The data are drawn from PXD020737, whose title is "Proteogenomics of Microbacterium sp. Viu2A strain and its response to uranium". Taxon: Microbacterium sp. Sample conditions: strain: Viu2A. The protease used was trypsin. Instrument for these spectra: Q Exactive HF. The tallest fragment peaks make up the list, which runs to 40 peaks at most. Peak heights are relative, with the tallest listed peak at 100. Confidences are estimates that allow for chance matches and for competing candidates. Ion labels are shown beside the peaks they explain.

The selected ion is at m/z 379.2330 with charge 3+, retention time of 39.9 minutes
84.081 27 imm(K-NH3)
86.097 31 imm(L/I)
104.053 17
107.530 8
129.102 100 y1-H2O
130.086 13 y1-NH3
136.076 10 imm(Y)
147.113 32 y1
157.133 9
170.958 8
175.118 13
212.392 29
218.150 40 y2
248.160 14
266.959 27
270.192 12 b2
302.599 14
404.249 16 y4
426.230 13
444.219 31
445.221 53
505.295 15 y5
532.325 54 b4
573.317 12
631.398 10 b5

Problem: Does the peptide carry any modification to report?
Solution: None.

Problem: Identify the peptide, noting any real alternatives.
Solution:
1) LRVYVTSVAK (99%)

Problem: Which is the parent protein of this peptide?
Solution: Transcription termination factor NusA (nusA, A0ACD4B228, Microbacterium maritypicum), residues 160 to 169; it is shared, with other genes numbering 1.

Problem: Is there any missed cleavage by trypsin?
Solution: The count is 1, after R2.

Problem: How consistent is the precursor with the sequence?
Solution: That is an error of +0.9 ppm, since the calculated m/z is 379.2326.

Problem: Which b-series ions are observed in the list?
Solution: b2, b4 and b5.